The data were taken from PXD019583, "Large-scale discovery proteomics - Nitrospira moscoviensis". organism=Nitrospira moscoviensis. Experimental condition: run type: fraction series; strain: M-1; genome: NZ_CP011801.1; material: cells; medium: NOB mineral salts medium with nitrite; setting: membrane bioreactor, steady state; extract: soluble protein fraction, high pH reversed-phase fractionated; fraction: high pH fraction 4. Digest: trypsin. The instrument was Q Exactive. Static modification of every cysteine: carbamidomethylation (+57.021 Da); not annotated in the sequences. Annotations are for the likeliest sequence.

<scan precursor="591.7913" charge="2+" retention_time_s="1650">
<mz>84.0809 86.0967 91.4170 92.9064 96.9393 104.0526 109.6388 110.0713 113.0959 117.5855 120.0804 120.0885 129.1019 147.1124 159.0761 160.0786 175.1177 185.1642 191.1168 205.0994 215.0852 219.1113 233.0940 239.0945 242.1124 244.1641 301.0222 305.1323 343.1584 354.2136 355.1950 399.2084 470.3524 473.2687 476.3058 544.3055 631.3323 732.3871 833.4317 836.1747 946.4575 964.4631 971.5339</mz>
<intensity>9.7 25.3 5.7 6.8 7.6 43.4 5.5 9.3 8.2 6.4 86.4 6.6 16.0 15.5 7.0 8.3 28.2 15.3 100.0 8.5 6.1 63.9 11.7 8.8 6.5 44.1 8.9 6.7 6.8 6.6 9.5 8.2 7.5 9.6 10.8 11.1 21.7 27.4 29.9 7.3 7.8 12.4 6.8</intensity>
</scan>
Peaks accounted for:
* 84.0809 = Imm-K-NH3
* 104.0526 = Imm-M
* 120.0804 = Imm-F
* 129.1019 = y1-H2O
* 147.1124 = y1
* 159.0761 = int SA
* 191.1168 = a2
* 205.0994 = int MT-CO
* 215.0852 = int MT-H2O
* 219.1113 = b2
* 233.0940 = int MT
* 244.1641 = y2
* 354.2136 = y3-H2O
* 355.1950 = y3-NH3
* 473.2687 = y4
* 544.3055 = y5
* 631.3323 = y6
* 732.3871 = y7
* 833.4317 = y8
* 946.4575 = y9-H2O
* 964.4631 = y9
Peptide call: AFMTTSATQPK
Match probability: 0.99
PTMs: none
Monoisotopic mass: 1181.5751 Da
Cleavages seen: 8 of 10
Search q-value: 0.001
Protein match: histidine kinase (NITMOv2_0569, A0A0K2G7U8)
Location: 20-30
Protein's organism: Nitrospira moscoviensis
Observed mass: 1181.568 Da
Specificity: one end was not made by the enzyme